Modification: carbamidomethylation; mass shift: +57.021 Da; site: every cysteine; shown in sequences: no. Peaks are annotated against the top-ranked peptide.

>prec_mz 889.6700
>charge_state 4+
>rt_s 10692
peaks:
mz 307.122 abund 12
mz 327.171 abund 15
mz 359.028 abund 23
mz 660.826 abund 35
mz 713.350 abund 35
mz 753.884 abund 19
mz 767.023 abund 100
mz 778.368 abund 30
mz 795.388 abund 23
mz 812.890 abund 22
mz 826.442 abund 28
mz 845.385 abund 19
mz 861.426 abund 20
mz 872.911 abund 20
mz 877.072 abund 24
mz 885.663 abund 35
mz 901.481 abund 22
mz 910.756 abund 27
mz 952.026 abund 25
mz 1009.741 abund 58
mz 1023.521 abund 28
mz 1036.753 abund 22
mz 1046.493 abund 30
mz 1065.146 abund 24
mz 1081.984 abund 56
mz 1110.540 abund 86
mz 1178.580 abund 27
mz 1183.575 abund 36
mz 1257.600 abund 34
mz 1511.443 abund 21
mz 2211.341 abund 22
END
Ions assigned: 795.388 y(8) | 1023.521 y(10) +LD | 1110.540 y(11) +S | 1257.600 y(12) +F | 910.756 y(24)+++ | 713.350 b(6) | 826.442 b(7) +L | 1183.575 b(10) +PME | 660.826 b(11)++ +H | 767.023 b(19)+++ | 778.368 y(8)-NH3 | 812.890 b(14)-NH3++
Interpretation: DRDVLNLPMEHYASMLFEHFSLDSGATNAFK
Est. probability: 90%
Next best: -
Molecular formula: C158H235N41O49S2 | Calculated mass: 3554.6599 Da | Error: -2.5 ppm | Bond coverage: 8 of 30 | Observed mass: 3554.651 Da | Residues whose order the peaks leave open: D1-N6, P8-E10, Y12-H19, L22-D23, S24-K31

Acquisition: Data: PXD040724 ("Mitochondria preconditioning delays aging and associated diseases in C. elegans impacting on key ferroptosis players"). Sample from Caenorhabditis elegans. Sample conditions: material: whole worms; extract: tryptic digest of worm lysate. The sample was digested using trypsin. Instrument for these spectra: Q Exactive.